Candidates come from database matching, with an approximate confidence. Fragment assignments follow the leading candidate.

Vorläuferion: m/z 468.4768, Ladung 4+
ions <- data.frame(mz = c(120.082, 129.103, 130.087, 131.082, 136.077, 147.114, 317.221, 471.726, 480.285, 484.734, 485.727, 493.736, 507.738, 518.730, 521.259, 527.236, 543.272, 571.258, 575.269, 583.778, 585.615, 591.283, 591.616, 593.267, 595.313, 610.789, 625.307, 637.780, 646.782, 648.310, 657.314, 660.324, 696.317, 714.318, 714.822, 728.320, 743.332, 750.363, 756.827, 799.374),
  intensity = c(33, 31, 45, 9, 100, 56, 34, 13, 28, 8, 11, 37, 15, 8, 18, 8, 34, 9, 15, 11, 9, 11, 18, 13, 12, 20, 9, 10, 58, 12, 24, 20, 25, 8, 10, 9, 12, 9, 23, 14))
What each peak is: y1 +K at 147.114; y3 +GI at 317.221; y4 +Y at 480.285; y9²⁺ at 527.236; y10²⁺ +L at 583.778; y11²⁺ +F at 657.314; y13²⁺ +SV at 750.363; y1-NH3 at 130.087; y10-NH3²⁺ at 575.269; y11-H2O²⁺ at 648.310; a2 at 129.103; F immonium at 120.082; Y immonium at 136.077
Possible sequences:
1) VGTNSVFLGTVYDYGIK with a calcium ion in place of two protons (+37.947 Da) (unlocalised) [uncertain, 40%]
2) anything else [uncertain, 60%]
Neutral mass: 1869.878 Da

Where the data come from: The protein sample was treated with trypsin for digestion. Instrument = Orbitrap Exploris 480; fragmentation = HCD.